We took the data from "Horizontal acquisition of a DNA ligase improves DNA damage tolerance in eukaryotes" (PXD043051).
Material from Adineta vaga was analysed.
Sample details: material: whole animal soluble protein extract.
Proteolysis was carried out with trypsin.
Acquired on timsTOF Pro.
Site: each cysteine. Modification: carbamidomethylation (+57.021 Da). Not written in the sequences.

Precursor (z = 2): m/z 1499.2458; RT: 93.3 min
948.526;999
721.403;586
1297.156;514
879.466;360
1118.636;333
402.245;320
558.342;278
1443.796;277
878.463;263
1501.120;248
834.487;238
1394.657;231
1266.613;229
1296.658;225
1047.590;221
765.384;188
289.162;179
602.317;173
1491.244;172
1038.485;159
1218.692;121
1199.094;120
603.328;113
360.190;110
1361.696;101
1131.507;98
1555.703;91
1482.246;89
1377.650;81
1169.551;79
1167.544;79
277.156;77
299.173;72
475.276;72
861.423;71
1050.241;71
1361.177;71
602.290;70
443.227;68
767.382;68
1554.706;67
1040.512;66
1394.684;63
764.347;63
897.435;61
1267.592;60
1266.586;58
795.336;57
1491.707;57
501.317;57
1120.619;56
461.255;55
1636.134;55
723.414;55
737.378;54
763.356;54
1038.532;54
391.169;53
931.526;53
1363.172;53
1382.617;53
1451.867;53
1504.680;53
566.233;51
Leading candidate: LYEPVYLCEVQCPEVAVGGIYGVLNR (confidence 99%)
Modified residues: only the fixed ones
Calculated monoisotopic mass: 2996.4776 Da
Mass error: -0.2 ppm
Share of listed intensity explained: 66%
Backbone bonds with an ion: 19 of 25
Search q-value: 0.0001
Observed mass: 2996.477 Da
Order not fixed by the main ion series: L1-Y2, P4-V5, P13-V15, N25-R26
Peak identities:
277.156 → b2
289.162 → y2
360.190 → internal PVY
402.245 → y3
501.317 → y4
558.342 → y5
566.233 → internal YLCE
602.317 → b5
721.403 → y6
765.384 → b6
834.487 → y7
878.463 → b7
948.526 → y9
1038.485 → b8
1047.590 → y10
1118.636 → y11
1167.544 → b9
1266.613 → b10
1296.658 → y23^2+
1297.156 → y23^2+ M+1
1361.177 → y24^2+
1377.650 → b11-NH3
1394.657 → b11
1443.796 → y14
1554.706 → b12
1555.703 → b12 M+1